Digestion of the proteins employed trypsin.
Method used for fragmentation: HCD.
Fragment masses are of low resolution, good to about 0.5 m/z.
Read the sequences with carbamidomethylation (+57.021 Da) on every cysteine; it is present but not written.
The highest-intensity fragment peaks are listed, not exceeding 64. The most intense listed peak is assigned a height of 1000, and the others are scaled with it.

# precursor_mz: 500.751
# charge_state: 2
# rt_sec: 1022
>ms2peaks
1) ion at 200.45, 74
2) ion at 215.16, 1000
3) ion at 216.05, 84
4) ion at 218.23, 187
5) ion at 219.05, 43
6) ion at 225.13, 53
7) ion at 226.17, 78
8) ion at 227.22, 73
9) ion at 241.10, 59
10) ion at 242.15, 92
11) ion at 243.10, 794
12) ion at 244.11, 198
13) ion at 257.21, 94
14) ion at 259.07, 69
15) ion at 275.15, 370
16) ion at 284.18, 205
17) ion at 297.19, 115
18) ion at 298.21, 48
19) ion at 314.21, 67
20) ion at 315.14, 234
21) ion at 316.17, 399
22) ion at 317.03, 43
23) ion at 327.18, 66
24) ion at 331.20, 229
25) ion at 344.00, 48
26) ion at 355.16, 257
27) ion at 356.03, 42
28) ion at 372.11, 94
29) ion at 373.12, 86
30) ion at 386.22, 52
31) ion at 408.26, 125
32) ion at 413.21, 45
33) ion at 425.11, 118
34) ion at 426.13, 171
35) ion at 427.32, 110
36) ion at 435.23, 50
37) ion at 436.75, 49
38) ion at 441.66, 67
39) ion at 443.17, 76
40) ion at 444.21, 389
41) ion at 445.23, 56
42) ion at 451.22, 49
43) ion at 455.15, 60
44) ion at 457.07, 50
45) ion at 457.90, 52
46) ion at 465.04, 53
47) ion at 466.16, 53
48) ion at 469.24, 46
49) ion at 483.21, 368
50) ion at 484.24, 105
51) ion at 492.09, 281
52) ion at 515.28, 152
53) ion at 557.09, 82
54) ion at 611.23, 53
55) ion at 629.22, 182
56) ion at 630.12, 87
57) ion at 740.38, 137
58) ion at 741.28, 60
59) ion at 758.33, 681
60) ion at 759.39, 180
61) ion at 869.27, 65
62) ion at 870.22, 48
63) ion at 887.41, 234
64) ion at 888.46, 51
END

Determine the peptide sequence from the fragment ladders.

A neutral mass of 999.487 Da follows from the precursor at m/z 500.751 with charge 2+.

In the y series, reading runs from the C-terminus and begins at water plus a proton (19.018):
y2 219.05: +200.03 = a gap (could be A + E, or L/I + S, or T + V, in either order)
y3 316.17: +97.12 = P
y4 444.21: +128.04 = K/Q
y5 515.28: +71.07 = A
y6 629.22: +113.94 = N
y7 758.33: +129.11 = E
y8 887.41: +129.08 = E
Step from the last y ion to MH+: 113.08 = L/I

Here is the b series, read from the N-terminus and starting from a proton (1.007):
b2 243.10: +242.09 = a gap (could be E + L/I, or K/Q + N, in either order)
b3 372.11: +129.01 = E
b5 557.09: +184.98 = a gap (could be A + N, or G + K/Q, in either order)

Combined: LEENA(K/Q)P[200.03]. These steps give only the mass of each gap. L is written for L/I.

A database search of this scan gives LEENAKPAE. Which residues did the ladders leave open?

The gap of 200.03 is AE, calculated 200.080.
The whole peptide comes to 999.487 Da, against 999.487 measured.

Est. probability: 99%
Ions assigned: a2 = 215.16, b2 = 243.10, y7 = 758.33, y3 = 316.17, y4 = 444.21, b3-NH3 = 355.16, y6++ = 315.14, y8 = 887.41, y6 = 629.22, y7 isotope = 759.39, y5 = 515.28, b3 = 372.11, y6 isotope = 630.12, b5 = 557.09, y8-H2O = 869.27, y4 isotope = 445.23, b2-H2O = 225.13, y6-H2O = 611.23, y8 isotope = 888.46, b4-NH3 = 469.24, y2 = 219.05, b3-NH3 isotope = 356.03